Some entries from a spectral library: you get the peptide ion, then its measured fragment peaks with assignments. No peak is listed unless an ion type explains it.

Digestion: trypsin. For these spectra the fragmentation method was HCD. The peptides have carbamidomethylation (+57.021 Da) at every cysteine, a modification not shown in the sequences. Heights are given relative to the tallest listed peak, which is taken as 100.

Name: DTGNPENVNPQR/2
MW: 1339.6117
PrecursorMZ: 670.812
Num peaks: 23
172.072 2 int. GN
175.118 10 y(1)
189.087 20 a(2)
199.072 5 b(2)-H2O
217.082 20 b(2)
227.102 5 int. PE
256.092 14 b(3)-H2O
274.104 2 b(3)
341.145 4 int. NPE
370.138 3 b(4)-H2O
388.146 4 b(4)
400.229 32 y(3)
477.243 24 y(8)^2
497.247 3 y(4)-NH3
514.273 29 y(4)
613.344 13 y(5)
711.259 3 b(7)-NH3
727.381 30 y(6)
856.426 13 y(7)
936.463 4 y(8)-NH3
953.476 100 y(8)
1067.532 3 y(9)
1124.549 9 y(10)
Posterior probability: 99%

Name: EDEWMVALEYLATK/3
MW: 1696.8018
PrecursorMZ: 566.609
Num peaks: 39
147.112 29 y(1)
157.133 27 int. AL-CO
159.092 53 imm W
185.128 27 int. AL
215.139 18 int. LE-CO
227.066 25 b(2)-H2O
230.150 8 y(2)-H2O
243.134 32 int. LE
245.076 9 b(2)
248.160 45 y(2)
249.160 18 int. YL-CO
277.156 9 int. YL
293.114 10 int. EY
314.170 17 int. ALE
316.130 10 int. EW
318.127 17 int. WM
319.197 70 y(3)
348.192 6 int. YLA
356.110 17 b(3)-H2O
374.120 36 b(3)
388.186 11 int. LEY-H2O
406.197 32 int. LEY
431.159 21 int. DEW
432.284 43 y(4)
449.242 6 int. YLAT
477.235 6 int. ALEY
542.188 61 b(4)-H2O
560.202 22 b(4)
562.201 9 int. DEWM
595.346 80 y(5)
673.232 23 b(5)-H2O
691.244 41 b(5)
706.379 25 y(6)-H2O
724.388 100 y(6)
790.308 11 b(6)
837.472 60 y(7)
861.340 8 b(7)
908.510 67 y(8)
1007.579 9 y(9)
Posterior probability: 99%